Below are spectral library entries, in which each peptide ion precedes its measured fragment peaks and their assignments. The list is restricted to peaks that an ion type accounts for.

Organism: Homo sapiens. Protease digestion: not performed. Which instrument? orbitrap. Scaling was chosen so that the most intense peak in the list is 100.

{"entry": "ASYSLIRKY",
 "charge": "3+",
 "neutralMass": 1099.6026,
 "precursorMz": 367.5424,
 "mzs": [84.082, 86.097, 112.087, 131.082, 136.076, 159.077, 173.129, 182.082, 201.124, 223.108, 227.176, 233.092, 251.103, 285.204, 310.177, 320.125, 338.137, 346.726, 383.277, 398.289, 449.255, 466.278, 470.309, 511.370, 562.335, 579.362, 692.446, 761.468, 779.475, 942.543, 1029.578, 1100.612],
 "intensities": [14, 54, 2, 20, 82, 10, 10, 8, 5, 71, 1, 4, 15, 1, 5, 3, 3, 3, 1, 3, 2, 9, 3, 3, 2, 29, 29, 5, 100, 13, 4, 15],
 "annotation": ["K-NH3 immonium", "L/I immonium", "R-NH3 immonium", "a2", "Y immonium", "b2", "int. SL-CO", "y1", "int. SL", "int. SY-CO", "int. LI", "int. SY-H2O", "int. SY", "int. RK", "y2", "int. SYS-H2O", "int. SYS", "y5 2+", "int. LIR", "int. IRK", "y3-NH3", "y3", "int. SLIR", "int. LIRK", "y4-NH3", "y4", "y5", "y6-H2O", "y6", "y7", "y8", "precursor"]}
Reliability: very strong, 99%